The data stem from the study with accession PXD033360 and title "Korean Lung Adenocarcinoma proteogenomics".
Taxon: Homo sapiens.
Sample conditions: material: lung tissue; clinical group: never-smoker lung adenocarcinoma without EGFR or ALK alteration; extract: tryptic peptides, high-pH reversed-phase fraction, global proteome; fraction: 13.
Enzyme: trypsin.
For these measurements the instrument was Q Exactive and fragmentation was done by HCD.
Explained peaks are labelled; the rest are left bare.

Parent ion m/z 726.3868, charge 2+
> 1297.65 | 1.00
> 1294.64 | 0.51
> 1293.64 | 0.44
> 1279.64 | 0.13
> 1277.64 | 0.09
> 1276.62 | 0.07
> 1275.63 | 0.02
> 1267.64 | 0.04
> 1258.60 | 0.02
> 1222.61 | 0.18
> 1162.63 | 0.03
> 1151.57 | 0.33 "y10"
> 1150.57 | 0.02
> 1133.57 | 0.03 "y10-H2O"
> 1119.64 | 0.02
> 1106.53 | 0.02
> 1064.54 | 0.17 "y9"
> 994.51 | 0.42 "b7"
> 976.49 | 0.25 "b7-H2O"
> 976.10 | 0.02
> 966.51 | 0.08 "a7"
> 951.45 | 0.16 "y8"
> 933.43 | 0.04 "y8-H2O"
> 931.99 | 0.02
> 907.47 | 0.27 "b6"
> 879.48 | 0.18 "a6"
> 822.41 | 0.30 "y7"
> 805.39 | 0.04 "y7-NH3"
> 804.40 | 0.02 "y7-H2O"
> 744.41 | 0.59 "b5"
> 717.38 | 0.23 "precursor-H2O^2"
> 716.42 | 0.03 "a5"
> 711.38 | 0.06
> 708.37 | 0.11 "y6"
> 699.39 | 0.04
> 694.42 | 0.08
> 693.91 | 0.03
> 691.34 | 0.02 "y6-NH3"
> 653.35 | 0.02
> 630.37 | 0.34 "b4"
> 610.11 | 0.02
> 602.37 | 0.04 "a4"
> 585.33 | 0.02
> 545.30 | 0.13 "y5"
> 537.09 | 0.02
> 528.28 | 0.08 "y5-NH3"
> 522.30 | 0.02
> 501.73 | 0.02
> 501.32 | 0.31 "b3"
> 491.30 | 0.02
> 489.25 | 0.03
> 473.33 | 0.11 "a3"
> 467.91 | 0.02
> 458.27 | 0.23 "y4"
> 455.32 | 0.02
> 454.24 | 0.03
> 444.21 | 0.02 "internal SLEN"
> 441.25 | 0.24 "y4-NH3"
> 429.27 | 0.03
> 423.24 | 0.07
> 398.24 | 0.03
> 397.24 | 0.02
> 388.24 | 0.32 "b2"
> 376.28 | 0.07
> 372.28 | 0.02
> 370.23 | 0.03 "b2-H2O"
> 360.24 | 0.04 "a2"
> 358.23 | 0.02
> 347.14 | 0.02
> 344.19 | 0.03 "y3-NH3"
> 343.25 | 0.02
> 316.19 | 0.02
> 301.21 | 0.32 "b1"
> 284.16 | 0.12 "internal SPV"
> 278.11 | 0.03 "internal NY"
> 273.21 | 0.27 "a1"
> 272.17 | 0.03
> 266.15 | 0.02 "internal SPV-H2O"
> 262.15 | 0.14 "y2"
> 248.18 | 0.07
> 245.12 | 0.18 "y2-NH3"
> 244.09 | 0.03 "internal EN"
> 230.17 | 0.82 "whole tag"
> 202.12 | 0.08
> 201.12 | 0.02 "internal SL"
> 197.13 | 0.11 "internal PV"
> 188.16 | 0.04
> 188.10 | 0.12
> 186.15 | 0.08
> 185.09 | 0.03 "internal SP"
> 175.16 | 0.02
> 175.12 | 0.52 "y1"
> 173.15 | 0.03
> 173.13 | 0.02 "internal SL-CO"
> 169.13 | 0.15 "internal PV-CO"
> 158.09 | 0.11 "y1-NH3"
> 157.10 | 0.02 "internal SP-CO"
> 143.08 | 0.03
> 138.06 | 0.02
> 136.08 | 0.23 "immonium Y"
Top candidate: (tmt)-ASLENYSPVSR (near certain, 99%)
Monoisotopic mass: 1450.7619 Da
Precursor error: -2.0 ppm
Explained intensity: 68%
Protein's organism: Homo sapiens
Neutral mass: 1450.759 Da